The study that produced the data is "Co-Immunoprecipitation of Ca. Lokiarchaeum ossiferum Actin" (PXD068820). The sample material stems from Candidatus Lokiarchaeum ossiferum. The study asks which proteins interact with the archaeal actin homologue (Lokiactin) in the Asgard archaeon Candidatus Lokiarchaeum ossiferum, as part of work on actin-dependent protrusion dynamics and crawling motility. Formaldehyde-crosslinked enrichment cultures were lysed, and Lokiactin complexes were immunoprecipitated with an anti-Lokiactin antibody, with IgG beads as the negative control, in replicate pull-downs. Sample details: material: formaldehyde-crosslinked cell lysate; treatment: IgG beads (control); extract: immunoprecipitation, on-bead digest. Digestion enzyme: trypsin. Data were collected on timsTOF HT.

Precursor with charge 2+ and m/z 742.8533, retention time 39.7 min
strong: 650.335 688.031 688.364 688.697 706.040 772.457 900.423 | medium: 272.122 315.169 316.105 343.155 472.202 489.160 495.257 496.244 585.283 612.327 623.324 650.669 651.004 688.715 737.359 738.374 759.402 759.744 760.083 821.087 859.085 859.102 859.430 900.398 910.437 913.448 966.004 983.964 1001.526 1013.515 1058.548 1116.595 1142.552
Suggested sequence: GVDAEIYNQFSNK, probability 99%
Chemical formula: C65H97N17O23
Theoretical neutral mass: 1483.6943 Da
Error: -1.5 ppm
Protein: Uncharacterized protein (NEF87_000650, A0ABY6HLI5)
Position in protein: 16-28
Residues whose order the peaks leave open: G1-D3, F10-K13
Peak labels: y4 = 495.257, y5 = 623.324, y6 = 737.359, y7 = 900.423, y8 = 1013.515, y9 = 1142.552, b3 = 272.122, b4 = 343.155, b5 = 472.202, b6 = 585.283, a4 = 315.169